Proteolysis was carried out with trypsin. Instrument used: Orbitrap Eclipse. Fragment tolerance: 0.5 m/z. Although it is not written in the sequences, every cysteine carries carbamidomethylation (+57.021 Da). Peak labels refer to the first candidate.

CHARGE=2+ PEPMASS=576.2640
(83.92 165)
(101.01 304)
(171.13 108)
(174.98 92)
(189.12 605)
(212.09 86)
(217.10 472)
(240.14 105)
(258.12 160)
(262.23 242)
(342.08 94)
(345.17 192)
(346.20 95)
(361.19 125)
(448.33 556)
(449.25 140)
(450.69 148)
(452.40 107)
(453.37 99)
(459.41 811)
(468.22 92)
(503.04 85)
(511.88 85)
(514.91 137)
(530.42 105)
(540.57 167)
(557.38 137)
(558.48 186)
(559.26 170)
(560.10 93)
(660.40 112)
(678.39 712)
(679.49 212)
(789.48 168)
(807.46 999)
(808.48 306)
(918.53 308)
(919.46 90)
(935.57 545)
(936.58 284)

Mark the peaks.
262.23,y2+
361.19,y3+
448.33,y4+
678.39,y6+
807.46,y7+
935.57,y8+
468.22,y8++
217.10,b2+
345.17,b3+
660.40,y6-H2O+
459.41,y8-H2O++
189.12,a2+
449.25,y4+ iso1
679.49,y6+ iso1
808.48,y7+ iso1
936.58,y8+ iso1

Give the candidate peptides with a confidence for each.
SEQETESVSR (almost certain)

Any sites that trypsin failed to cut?
No missed sites.